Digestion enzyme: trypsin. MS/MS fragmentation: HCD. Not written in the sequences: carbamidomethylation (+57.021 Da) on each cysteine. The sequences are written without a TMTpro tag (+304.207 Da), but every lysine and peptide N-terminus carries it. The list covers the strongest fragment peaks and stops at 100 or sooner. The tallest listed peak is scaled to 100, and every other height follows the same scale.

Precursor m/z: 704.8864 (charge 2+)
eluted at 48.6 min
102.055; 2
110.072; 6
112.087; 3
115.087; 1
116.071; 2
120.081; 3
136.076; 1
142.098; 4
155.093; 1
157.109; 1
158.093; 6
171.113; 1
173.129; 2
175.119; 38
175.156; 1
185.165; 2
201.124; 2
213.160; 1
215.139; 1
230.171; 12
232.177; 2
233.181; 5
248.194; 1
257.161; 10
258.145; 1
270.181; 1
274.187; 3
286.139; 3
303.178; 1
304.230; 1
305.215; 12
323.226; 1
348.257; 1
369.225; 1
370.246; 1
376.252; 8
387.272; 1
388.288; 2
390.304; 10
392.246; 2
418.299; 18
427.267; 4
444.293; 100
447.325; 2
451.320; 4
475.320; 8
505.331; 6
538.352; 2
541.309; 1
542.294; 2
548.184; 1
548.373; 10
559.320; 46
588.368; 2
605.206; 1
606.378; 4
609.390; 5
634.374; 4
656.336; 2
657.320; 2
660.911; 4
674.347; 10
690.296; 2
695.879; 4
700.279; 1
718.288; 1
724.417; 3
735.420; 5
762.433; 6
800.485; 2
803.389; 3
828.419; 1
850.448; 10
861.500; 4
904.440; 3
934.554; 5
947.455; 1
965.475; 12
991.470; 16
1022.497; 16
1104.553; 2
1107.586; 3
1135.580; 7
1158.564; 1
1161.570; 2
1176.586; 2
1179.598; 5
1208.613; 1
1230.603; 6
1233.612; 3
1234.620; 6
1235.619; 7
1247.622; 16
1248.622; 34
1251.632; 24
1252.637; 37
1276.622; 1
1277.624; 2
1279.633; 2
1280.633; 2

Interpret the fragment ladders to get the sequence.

The precursor sits at m/z 704.8864 with charge 2+, so the neutral mass is 1407.758 Da.

y series | from C-terminus | start H2O + H+ (19.018):
y1 175.119: +156.101 = R
y2 274.187: +99.068 = V
y3 387.272: +113.085 = L/I
y4 444.293: +57.021 = G
y5 559.320: +115.027 = D
y6 674.347: +115.027 = D
y7 803.389: +129.042 = E
y8 904.440: +101.051 = T
y9 991.470: +87.030 = S
MH+ exceeds the last y ion by 417.30, corresponding to L/I with the terminal +304.21

b series (read from the N-terminus; start 1.007, a proton):
b1 418.299: +417.292 = L/I with the terminal +304.21
b2 505.331: +87.032 = S
b3 606.378: +101.047 = T
b4 735.420: +129.042 = E
b5 850.448: +115.028 = D
b6 965.475: +115.027 = D
b7 1022.497: +57.022 = G
b8 1135.580: +113.083 = L/I
What remains between the final b ion and the whole peptide (MH+, less water)? 255.17 = a gap that fits R + V (order open)

The matched peptide reads ISTEDDGLVR and has a calculated mass of 1407.753 Da. The masses do not tell L from I, so that choice is not read from the ladders.

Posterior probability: 99%
Annotated peaks: 102.06 imm(E), 112.09 imm(R-NH3), 157.11 y1-H2O, 158.09 y1-NH3, 171.11 internal GL, 175.12 y1, 185.17 internal LV-CO, 213.16 internal LV, 257.16 y2-NH3, 270.18 internal GLV, 274.19 y2, 286.14 internal DGL, 305.22 intact tag, 370.25 y3-NH3, 387.27 y3, 390.30 a1, 418.30 b1, 427.27 y4-NH3, 444.29 y4, 505.33 b2, 541.31 y5-H2O, 542.29 y5-NH3, 559.32 y5, 588.37 b3-H2O, 606.38 b3, 656.34 y6-H2O, 657.32 y6-NH3, 674.35 y6, 695.88 p-H2O^2, 735.42 b4, 803.39 y7, 850.45 b5, 904.44 y8, 965.48 b6, 991.47 y9, 1022.50 b7, 1107.59 a8, 1135.58 b8